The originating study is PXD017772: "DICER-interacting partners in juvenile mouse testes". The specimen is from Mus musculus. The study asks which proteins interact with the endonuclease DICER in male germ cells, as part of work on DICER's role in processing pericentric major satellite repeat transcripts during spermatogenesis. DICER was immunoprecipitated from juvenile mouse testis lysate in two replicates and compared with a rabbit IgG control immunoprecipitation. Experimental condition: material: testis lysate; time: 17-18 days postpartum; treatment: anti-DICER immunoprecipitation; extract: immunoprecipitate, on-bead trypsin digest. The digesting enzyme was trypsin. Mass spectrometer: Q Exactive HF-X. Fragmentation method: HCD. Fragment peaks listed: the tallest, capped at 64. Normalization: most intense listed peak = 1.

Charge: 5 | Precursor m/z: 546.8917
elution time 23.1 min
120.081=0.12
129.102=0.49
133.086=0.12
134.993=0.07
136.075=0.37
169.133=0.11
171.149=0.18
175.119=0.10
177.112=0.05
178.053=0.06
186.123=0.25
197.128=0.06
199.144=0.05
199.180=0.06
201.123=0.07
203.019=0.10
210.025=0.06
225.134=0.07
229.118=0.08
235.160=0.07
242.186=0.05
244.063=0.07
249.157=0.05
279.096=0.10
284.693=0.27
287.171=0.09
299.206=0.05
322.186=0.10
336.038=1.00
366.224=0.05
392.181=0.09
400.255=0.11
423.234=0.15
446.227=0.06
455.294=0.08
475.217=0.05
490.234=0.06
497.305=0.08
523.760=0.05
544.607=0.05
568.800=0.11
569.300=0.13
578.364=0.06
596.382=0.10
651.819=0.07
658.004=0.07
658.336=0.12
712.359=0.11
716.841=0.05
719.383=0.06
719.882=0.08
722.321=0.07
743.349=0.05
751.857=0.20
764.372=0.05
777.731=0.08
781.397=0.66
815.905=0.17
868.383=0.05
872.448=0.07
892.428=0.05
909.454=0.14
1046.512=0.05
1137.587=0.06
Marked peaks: 175.12 is y1, 322.19 is y2, 423.23 is y3, 781.40 is y6, 909.45 is y7, 1046.51 is y8, 523.76 is y8 2+, 651.82 is y11 2+, 751.86 is y13 2+, 815.91 is y14 2+, 872.45 is y15 2+, 658.00 is y17 3+, 712.36 is y18 3+, 777.73 is y20 3+, 299.21 is b3, 400.26 is b4, 497.31 is b5, 249.16 is b5 2+, 764.37 is y6-NH3, 892.43 is y7-NH3, 446.23 is y7-H2O 2+, 743.35 is y13-NH3 2+, 578.36 is b6-H2O, 169.13 is internal PV-CO, 186.12 is internal GK, 197.13 is internal PV, 201.12 is internal DL-CO, 229.12 is internal DL, 242.19 is internal LK, 279.10 is internal YD, 287.17 is internal GKT, 392.18 is internal YDL, 475.22 is internal PVYD, 120.08 is immonium F, 136.08 is immonium Y, 658.34 is y17 3+ isotope
Ranking: {"IGKTPVYDLLKAEGQAHQPNFTFR": 0.99}
Elemental formula: C125H192N34O35
Calculated mass: 2729.4289 Da
Error: -2.5 ppm
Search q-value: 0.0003
From protein: RISC-loading complex subunit TARBP2 (Tarbp2, P97473)
Species: Mus musculus
Order not fixed by the main ion series: I1-K3, D8-L9, A12-E13, G14-A16, P19-F21